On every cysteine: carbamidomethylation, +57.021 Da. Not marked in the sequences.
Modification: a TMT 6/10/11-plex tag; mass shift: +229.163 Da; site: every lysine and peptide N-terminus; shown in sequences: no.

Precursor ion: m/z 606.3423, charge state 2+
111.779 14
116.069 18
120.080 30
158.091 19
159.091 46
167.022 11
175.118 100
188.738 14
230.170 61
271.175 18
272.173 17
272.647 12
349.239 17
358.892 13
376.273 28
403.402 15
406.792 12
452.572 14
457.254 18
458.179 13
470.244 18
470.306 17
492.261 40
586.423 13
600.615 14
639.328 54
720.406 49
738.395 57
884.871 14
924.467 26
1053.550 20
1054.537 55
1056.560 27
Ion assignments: 175.118 [y_1 +R], 720.406 [y_5], 492.261 [b_2 +FD], 639.328 [b_3 +F], 738.395 [b_4 +V], 924.467 [b_5 +W], 158.091 [y_1-NH3], 271.175 [y_2-NH3], 457.254 [y_3-NH3], 349.239 [a_1], 120.080 [F immonium], 159.091 [W immonium], 230.170 [cleaved tag]
Likeliest peptide: FDFVWLR
Probability correct: 0.95
Modified residues: only the fixed ones | Calculated mass: 1210.6702 Da | Intensity explained: 60% | From protein: Trimethyllysine dioxygenase, mitochondrial (TMLHE, Q5F4B3) | Residues: 68-74 | Organism: Gallus gallus | Order not fixed by the main ion series: F1-D2

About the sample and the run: The origin of the sample is Gallus gallus. Conditions of this sample: strain: specific-pathogen-free chicken; material: bursa of Fabricius; fraction: 5. The protein sample was treated with trypsin for digestion. Mass spectrometer: Q Exactive Plus. Fragmentation method: HCD.